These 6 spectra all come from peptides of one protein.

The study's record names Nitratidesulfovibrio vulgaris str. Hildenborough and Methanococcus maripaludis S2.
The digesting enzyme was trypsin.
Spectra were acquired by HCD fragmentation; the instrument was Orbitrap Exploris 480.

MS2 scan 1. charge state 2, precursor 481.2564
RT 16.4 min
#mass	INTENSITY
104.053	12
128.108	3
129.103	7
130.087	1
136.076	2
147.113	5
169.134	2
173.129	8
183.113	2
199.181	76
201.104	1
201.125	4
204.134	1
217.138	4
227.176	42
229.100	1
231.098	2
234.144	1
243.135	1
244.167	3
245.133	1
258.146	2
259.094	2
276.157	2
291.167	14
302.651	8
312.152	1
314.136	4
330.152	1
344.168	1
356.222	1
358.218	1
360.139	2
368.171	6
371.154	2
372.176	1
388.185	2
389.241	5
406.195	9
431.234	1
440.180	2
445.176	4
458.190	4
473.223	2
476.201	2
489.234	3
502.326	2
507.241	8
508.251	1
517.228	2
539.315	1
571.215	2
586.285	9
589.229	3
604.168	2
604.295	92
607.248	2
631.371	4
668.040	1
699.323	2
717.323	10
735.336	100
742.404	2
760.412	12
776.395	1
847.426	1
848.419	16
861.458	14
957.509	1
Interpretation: IIMPTDGSK (0.99)
Peak annotations: 104.053 is M immonium | 129.103 is y1-H2O | 130.087 is y1-NH3 | 147.113 is y1 | 199.181 is a2 | 201.104 is int MP-CO | 217.138 is int IM-CO | 227.176 is b2 | 229.100 is int MP | 234.144 is y2 | 245.133 is int IM | 291.167 is y3 | 302.651 is y6++ | 314.136 is int PTD | 358.218 is b3 | 368.171 is y7++ | 371.154 is int PTDG | 388.185 is y4-H2O | 406.195 is y4 | 445.176 is int MPTD | 458.190 is int PTDGS | 489.234 is y5-H2O | 507.241 is y5 | 586.285 is y6-H2O | 604.295 is y6 | 717.323 is y7-H2O | 735.336 is y7 | 848.419 is y8

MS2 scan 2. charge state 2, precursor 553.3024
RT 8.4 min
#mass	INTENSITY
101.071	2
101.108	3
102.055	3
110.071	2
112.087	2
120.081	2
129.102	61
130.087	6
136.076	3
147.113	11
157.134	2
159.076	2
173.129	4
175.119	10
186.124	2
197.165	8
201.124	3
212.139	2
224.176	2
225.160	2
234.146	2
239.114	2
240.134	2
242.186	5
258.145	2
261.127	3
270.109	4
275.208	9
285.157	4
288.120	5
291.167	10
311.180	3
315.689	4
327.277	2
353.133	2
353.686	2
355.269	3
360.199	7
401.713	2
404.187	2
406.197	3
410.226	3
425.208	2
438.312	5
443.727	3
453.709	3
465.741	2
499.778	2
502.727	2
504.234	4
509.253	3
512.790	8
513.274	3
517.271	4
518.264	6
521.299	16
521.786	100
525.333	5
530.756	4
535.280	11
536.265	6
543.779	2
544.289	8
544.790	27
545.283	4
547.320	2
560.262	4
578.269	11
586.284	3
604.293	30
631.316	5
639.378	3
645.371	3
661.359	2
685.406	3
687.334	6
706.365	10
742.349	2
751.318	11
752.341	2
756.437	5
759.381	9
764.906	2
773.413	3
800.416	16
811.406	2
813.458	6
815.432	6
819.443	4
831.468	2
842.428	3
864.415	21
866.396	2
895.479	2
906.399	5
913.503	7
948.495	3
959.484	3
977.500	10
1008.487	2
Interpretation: KIIM[Oxidation]PTDGSK (0.99)
Peak annotations: 101.108 is a1 | 129.102 is y1-H2O | 130.087 is y1-NH3 | 147.113 is y1 | 224.176 is b2-H2O | 225.160 is b2-NH3 | 234.146 is y2 | 242.186 is b2 | 291.167 is y3 | 327.277 is a3 | 355.269 is b3 | 406.197 is y4 | 521.299 is precursor-CH4SO++ | 544.289 is precursor-H2O++ | 544.790 is precursor-NH3++ | 586.284 is y6-H2O | 604.293 is y6 | 687.334 is y7-CH4SO | 751.318 is y7 | 800.416 is y8-CH4SO | 815.432 is b7 | 864.415 is y8 | 913.503 is y9-CH4SO | 959.484 is b9 | 977.500 is y9

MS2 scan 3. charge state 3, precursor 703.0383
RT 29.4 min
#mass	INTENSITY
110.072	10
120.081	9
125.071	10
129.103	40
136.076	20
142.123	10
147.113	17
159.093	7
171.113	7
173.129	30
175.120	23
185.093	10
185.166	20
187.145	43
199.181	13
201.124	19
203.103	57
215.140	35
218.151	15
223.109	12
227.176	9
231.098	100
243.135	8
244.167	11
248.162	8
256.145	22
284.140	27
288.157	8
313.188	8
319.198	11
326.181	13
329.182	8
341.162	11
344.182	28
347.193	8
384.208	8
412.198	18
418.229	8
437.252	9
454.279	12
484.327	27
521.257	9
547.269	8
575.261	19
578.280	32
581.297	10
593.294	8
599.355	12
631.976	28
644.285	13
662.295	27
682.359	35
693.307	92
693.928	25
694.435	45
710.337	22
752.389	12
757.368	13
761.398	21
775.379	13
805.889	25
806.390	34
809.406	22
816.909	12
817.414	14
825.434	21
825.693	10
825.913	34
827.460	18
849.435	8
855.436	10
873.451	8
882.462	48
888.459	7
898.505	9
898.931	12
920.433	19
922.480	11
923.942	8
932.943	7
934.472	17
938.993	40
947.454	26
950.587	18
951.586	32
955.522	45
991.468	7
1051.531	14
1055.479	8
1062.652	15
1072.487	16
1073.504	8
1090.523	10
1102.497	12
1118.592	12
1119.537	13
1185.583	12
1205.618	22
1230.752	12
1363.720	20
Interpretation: TEILEGTPSKEIVEYAEAK (0.99)
Peak annotations: 129.103 is y1-H2O | 136.076 is Y immonium | 147.113 is y1 | 201.124 is y2-NH3 | 203.103 is a2 | 218.151 is y2 | 231.098 is b2 | 313.188 is int PSK | 329.182 is y3-H2O | 344.182 is b3 | 347.193 is y3 | 418.229 is y4 | 581.297 is y5 | 593.294 is b11++ | 682.359 is y12++ | 693.307 is y6-NH3 | 710.337 is y6 | 752.389 is y14-H2O++ | 761.398 is y14++ | 809.406 is y7 | 816.909 is y15-H2O++ | 817.414 is y15-NH3++ | 825.913 is y15++ | 873.451 is y16-H2O++ | 882.462 is y16++ | 922.480 is y8 | 938.993 is y17++ | 1051.531 is y9 | 1185.583 is b11 | 1363.720 is y12

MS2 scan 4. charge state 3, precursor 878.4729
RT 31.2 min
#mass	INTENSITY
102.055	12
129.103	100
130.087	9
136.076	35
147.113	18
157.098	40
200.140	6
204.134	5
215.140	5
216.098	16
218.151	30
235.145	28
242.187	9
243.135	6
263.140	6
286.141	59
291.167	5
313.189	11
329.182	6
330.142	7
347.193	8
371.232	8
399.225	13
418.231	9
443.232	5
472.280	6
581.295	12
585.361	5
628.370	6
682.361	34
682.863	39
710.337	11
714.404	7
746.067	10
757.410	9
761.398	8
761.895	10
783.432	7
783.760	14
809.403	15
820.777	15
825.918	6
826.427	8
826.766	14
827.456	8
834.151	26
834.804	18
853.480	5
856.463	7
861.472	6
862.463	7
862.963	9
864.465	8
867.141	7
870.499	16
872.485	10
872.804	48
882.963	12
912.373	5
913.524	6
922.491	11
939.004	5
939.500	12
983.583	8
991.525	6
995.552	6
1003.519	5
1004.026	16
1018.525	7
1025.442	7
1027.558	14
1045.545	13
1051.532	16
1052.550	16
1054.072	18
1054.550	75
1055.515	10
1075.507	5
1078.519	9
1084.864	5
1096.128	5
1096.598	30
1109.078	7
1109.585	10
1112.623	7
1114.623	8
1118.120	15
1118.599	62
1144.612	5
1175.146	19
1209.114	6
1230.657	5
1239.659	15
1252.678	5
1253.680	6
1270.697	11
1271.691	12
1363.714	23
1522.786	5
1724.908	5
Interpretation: GVEIKTEILEGTPSKEIVEYAEAK (0.99)
Peak annotations: 102.055 is E immonium | 129.103 is a2 | 130.087 is y1-NH3 | 136.076 is Y immonium | 147.113 is y1 | 157.098 is b2 | 200.140 is y2-H2O | 215.140 is int EI-CO | 218.151 is y2 | 242.187 is int IK | 243.135 is int EI | 286.141 is b3 | 313.189 is int PSK | 329.182 is y3-H2O | 347.193 is y3 | 371.232 is a4 | 399.225 is b4 | 418.231 is y4 | 472.280 is int EIKT | 581.295 is y5 | 628.370 is b6 | 682.361 is y12++ | 682.863 is y12++ isotope | 710.337 is y6 | 757.410 is b7 | 761.398 is y14++ | 761.895 is y14++ isotope | 783.432 is b15-NH3++ | 809.403 is y7 | 825.918 is y15++ | 856.463 is b16++ | 870.499 is b8 | 872.804 is precursor-NH3+++ | 922.491 is y8 | 939.004 is y17++ | 983.583 is b9 | 1003.519 is y18++ | 1051.532 is y9 | 1109.585 is y20-NH3++ | 1112.623 is b10 | 1252.678 is b12-H2O | 1253.680 is b12-H2O isotope | 1270.697 is b12 | 1271.691 is b12 isotope | 1363.714 is y12

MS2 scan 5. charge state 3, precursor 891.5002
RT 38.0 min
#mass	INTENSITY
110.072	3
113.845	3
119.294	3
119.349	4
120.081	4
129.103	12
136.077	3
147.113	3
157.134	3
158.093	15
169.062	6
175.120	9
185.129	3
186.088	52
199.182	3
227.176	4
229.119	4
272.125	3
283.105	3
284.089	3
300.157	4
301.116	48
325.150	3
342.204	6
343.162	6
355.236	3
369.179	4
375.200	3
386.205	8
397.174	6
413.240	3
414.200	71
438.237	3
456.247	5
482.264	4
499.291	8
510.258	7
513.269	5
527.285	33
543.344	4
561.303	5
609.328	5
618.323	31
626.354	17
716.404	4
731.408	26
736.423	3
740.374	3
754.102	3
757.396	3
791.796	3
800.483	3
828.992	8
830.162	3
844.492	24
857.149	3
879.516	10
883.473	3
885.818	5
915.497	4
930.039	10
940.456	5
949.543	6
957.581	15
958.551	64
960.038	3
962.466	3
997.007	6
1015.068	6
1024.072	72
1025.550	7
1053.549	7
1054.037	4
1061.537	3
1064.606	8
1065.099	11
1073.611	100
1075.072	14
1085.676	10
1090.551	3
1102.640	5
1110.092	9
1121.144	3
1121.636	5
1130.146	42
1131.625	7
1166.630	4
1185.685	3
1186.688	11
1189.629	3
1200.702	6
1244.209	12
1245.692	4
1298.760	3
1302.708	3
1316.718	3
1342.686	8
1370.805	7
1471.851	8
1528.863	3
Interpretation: NADLIVMGTTGKTGLDKLLLGSVAER (0.99)
Peak annotations: 158.093 is a2 | 169.062 is b2-NH3 | 175.120 is y1 | 186.088 is b2 | 199.182 is int LI-CO | 227.176 is int LI | 229.119 is int DL | 283.105 is b3-H2O | 284.089 is b3-NH3 | 300.157 is int ADL | 301.116 is b3 | 342.204 is int DLI | 375.200 is y3 | 386.205 is a4 | 397.174 is b4-NH3 | 413.240 is int ADLI | 414.200 is b4 | 499.291 is a5 | 510.258 is b5-NH3 | 527.285 is b5 | 543.344 is y10++ | 561.303 is y5 | 609.328 is b6-NH3 | 618.323 is y6 | 626.354 is b6 | 731.408 is y7 | 740.374 is b7-NH3 | 757.396 is b7 | 800.483 is y15++ | 828.992 is y16++ | 844.492 is y8 | 879.516 is y17++ | 885.818 is precursor-NH3+++ | 930.039 is y18++ | 949.543 is y19-H2O++ | 957.581 is y9 | 958.551 is y19++ | 1015.068 is y20-H2O++ | 1024.072 is y20++ | 1064.606 is y21-H2O++ | 1065.099 is y21-NH3++ | 1073.611 is y21++ | 1085.676 is y10 | 1121.144 is y22-H2O++ | 1121.636 is y22-NH3++ | 1130.146 is y22++ | 1186.688 is y23++ | 1200.702 is y11 | 1244.209 is y24++ | 1342.686 is b14-NH3 | 1370.805 is y13 | 1471.851 is y14

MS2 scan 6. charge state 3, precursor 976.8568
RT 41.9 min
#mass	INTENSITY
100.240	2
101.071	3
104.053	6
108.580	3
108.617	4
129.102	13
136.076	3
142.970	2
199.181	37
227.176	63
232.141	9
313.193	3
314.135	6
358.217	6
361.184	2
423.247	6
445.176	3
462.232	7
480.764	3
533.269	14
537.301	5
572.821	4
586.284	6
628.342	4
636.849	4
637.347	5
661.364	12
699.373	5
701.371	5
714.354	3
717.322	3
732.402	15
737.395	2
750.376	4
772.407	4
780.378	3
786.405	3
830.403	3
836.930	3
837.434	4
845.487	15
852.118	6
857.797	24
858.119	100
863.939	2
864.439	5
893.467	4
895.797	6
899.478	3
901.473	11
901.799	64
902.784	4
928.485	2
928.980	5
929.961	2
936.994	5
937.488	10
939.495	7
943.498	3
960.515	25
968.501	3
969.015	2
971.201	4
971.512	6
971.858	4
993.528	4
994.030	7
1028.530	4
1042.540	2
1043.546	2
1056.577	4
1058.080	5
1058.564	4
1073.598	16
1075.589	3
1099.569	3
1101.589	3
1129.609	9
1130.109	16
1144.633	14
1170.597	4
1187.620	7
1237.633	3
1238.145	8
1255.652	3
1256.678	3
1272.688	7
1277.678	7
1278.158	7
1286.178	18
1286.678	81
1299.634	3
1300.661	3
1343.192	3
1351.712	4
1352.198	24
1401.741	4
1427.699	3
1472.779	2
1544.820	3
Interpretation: IIMPTDGSKISIEAAEQAIDLAKATEGR (0.99)
Peak annotations: 101.071 is Q immonium | 104.053 is M immonium | 199.181 is a2 | 227.176 is b2 | 232.141 is y2 | 314.135 is int PTD | 358.217 is b3 | 361.184 is y3 | 423.247 is y8++ | 445.176 is int MPTD | 462.232 is y4 | 480.764 is y9++ | 533.269 is y5 | 537.301 is y10++ | 572.821 is y11++ | 586.284 is int PTDGSK | 628.342 is y12-NH3++ | 636.849 is y12++ | 637.347 is y12++ isotope | 661.364 is y6 | 701.371 is y13++ | 732.402 is y7 | 772.407 is y15++ | 836.930 is y16++ | 837.434 is y16++ isotope | 845.487 is y8 | 893.467 is y17++ | 928.485 is b18++ | 928.980 is b18++ isotope | 936.994 is y18++ | 937.488 is y18++ isotope | 943.498 is b9 | 960.515 is y9 | 993.528 is y19++ | 994.030 is y19++ isotope | 1042.540 is b20++ | 1056.577 is b10 | 1073.598 is y10 | 1129.609 is y22++ | 1130.109 is y22++ isotope | 1144.633 is y11 | 1237.633 is y24++ | 1238.145 is y24++ isotope | 1255.652 is y12-NH3 | 1256.678 is b12 | 1272.688 is y12 | 1286.178 is y25++ | 1343.192 is y26-NH3++ | 1401.741 is y13 | 1472.779 is y14

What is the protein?
Universal stress protein (Usp) (MMP0585, Q6LZN9, Methanococcus maripaludis).

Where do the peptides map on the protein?
KIIMPTDGSK (5-14), IIMPTDGSK (6-14), IIMPTDGSKISIEAAEQAIDLAKATEGR (6-33), GVEIKTEILEGTPSKEIVEYAEAK (80-103), TEILEGTPSKEIVEYAEAK (85-103), NADLIVMGTTGKTGLDKLLLGSVAER (104-129).

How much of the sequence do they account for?
Coverage by residue: 79 of 145 (54%).